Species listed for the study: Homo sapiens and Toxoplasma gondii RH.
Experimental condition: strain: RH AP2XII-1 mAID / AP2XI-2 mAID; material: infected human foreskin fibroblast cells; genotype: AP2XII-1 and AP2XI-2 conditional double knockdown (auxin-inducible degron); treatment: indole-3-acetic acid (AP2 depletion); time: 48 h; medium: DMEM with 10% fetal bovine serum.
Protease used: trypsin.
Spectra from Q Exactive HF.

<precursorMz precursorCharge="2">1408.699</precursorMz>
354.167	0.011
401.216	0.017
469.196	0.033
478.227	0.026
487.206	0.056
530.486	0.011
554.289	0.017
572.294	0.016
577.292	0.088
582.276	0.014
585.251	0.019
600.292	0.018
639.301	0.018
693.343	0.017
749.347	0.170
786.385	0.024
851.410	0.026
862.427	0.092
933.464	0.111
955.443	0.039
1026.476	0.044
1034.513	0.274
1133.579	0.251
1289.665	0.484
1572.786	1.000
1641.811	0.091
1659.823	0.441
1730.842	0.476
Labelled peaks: 478.227 y4; 577.292 y5 +V; 749.347 y7 +GD; 862.427 y8 +L; 933.464 y9 +A; 1034.513 y10 +T; 1133.579 y11 +V; 1289.665 y13 +GV; 1572.786 y16 +PAD; 1659.823 y17 +S; 1730.842 y18 +A; 487.206 b4; 600.292 b5 +I; 1641.811 y17-H2O; 354.167 b3-H2O; 469.196 b4-H2O; 582.276 b5-H2O; 639.301 b6-H2O; 955.443 b9-H2O; 572.294 a5
Best candidate: EIEDIGTQSLASPADGVVTALGDVSSER 0.90
Elemental formula: C117H194N32O48
Backbone bonds with an ion: 13 of 27
Neutral mass: 2815.383 Da